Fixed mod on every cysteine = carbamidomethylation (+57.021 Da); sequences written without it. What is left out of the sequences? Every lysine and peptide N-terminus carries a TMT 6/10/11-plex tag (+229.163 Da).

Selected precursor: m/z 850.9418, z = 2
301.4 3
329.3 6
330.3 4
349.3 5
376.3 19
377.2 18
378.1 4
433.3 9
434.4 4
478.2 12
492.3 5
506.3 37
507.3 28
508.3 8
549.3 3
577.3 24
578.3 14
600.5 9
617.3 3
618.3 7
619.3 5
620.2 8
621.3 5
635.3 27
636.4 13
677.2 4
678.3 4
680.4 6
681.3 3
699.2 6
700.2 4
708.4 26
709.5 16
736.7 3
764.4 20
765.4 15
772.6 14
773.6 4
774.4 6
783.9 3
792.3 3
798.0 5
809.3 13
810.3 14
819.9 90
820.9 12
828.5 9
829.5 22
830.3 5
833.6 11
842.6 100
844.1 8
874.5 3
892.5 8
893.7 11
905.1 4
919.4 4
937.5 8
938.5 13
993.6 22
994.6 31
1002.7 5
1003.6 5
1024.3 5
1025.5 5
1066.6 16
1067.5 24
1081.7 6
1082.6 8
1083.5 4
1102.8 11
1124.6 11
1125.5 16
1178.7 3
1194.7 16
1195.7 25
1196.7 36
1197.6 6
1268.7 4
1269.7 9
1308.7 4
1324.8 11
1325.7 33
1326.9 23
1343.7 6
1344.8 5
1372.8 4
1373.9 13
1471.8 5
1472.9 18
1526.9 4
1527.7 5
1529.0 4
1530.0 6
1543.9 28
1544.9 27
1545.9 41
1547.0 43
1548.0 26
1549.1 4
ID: FEAMTQEQMK (confident)
Modifications: only the fixed ones
Elemental formula: C68[13C]8H123N15[15N]2O22S2
Theoretical neutral mass: 1699.8679 Da
Error: +0.7 ppm
Cleavages seen: 9 of 9
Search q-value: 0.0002
Organism: Paratrimastix pyriformis
Residues whose order the peaks leave open: none
Annotated peaks:
mz,ion
506.3,b2
1325.7,b9
507.3,y2
635.3,y3
708.4,b4
1195.7,y8
577.3,b3
1326.9,b9 isotope
993.6,y6
764.4,y4
376.3,y1
377.2,b1
1066.6,b7
1194.7,b8
809.3,b5
636.4,y3 isotope
478.2,a2
1124.6,y7
1324.8,y9
937.5,b6
892.5,y5
508.3,y2 isotope
618.3,y3-NH3
680.4,a4
349.3,a1
919.4,b6-H2O
378.1,b1 isotope
1308.7,b9-NH3
549.3,a3
617.3,y3-H2O
874.5,y5-H2O

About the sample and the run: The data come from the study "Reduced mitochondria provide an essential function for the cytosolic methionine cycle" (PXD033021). Sample organism: Paratrimastix pyriformis. Experimental condition: material: cells; tmt channels: differential centrifugation subcellular fractions (LOPIT). Enzymatic digestion was performed using trypsin. Run on Orbitrap Fusion, fragmented with CID. Fragments were measured at unit resolution, so match them within 0.5 m/z.